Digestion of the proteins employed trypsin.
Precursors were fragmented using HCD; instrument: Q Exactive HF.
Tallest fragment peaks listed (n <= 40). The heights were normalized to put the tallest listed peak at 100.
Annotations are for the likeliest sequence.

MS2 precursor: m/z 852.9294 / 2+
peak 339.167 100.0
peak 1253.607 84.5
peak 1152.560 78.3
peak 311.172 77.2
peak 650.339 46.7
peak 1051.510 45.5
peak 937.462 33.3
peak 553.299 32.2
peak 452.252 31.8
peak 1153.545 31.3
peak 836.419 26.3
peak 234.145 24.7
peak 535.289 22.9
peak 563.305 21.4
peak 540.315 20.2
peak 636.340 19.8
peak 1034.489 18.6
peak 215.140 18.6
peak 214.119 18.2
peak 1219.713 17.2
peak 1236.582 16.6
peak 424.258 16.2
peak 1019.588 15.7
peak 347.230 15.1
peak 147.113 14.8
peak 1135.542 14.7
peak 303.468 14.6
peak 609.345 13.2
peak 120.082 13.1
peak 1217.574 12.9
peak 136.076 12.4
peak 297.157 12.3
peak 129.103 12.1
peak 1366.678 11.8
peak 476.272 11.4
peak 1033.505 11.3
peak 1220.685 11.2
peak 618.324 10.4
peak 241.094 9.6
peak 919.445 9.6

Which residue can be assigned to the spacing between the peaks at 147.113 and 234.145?
The gap amounts to 87.032; the matching residue is serine (S) at residue mass 87.032.

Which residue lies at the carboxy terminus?
Lysine (K).

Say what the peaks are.
mz,ion
339.167,b3
1253.607,y11
1152.560,y10
311.172,a3
650.339,y6
1051.510,y9
937.462,y8
553.299,b5
452.252,b4
836.419,y7
234.145,y2
535.289,b5-H2O
563.305,y5
636.340,b6-H2O
1034.489,y9-NH3
215.140,internal-LT
1236.582,y11-NH3
424.258,a4
347.230,y3
147.113,y1
1135.542,y10-NH3
129.103,y1-H2O
1366.678,y12
476.272,y4
1033.505,y9-H2O
919.445,y8-H2O

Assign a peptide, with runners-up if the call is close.
(pyro)-QNILTTNTWSSELSK (99%)

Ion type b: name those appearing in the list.
b3, b4 and b5.

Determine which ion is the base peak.
The peak at m/z 339.167 is b3: the first 3 residues (QNI), charge 1+.

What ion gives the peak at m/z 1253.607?
Ion: y11. m/z: 1253.607. Corresponds to the last 11 residues (TTNTWSSELSK), charge 1+.